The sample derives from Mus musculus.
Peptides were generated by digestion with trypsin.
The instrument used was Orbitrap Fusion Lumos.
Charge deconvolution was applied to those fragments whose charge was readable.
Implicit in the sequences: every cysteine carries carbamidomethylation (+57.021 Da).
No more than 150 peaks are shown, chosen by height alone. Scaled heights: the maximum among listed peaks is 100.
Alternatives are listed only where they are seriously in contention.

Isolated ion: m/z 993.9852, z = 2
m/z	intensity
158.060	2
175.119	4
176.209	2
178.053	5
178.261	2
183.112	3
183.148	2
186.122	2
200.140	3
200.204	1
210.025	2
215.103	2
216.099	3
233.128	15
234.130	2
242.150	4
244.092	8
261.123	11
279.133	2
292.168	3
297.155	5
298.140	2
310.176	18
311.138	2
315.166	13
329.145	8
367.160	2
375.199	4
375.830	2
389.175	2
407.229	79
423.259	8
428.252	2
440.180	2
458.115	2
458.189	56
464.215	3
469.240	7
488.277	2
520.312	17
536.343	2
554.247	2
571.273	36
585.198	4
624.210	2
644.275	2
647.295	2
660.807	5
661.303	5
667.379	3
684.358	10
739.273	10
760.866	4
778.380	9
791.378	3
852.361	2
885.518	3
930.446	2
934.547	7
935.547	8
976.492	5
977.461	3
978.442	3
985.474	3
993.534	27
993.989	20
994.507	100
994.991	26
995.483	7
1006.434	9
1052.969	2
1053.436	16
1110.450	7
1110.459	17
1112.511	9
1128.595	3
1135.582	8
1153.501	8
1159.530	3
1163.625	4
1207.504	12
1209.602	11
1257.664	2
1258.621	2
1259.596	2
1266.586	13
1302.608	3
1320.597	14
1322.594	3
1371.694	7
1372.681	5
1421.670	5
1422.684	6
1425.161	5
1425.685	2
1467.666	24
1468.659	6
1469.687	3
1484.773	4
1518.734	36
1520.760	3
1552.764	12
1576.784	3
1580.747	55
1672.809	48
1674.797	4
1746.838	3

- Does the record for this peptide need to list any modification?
  No, none.

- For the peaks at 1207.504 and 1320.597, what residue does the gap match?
  The gap amounts to 113.093; the matching residue is leucine or isoleucine (L/I) at residue mass 113.084.

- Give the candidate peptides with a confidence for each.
  KGEPGPPDCDGPLFLPYK [confident, 99%]

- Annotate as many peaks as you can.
  y3	407.229
b15	1580.747
y15	1672.809
y13	1518.734
b14	1467.666
p²⁺	993.989
y2	310.176
y4	520.312
b10	1053.436
PY-CO internal	233.128
b13	1320.597
b3	315.166
b12	1207.504
y10	1209.602
PY internal	261.123
b8	778.380
y8 isotope	935.547
y8	934.547
b5	469.240
b11	1110.450
y12 isotope	1422.684
b14 isotope	1468.659
y12	1421.670
b13²⁺ isotope	661.303
b13²⁺	660.807
b3-H2O	297.155
PPDCD internal	585.198
PGPPD internal	464.215
y5	667.379
p-NH3²⁺	985.474
y2-H2O	292.168
b3-NH3	298.140
PY-CO internal isotope	234.130
GPPD internal	367.160
b2	186.122

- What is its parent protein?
  Ribosome-binding protein 1 (Rrbp1, Q99PL5), residues 837 to 854.

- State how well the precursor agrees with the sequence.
  Computed m/z 993.9851, giving +0.1 ppm error.

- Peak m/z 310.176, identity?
  The peak at m/z 310.176 is the ion y2, which here means the last 2 residues (YK), charge 1+.

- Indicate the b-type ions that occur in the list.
  b2, b3, b5, b8, b10, b11, b12, b13, b14 and b15.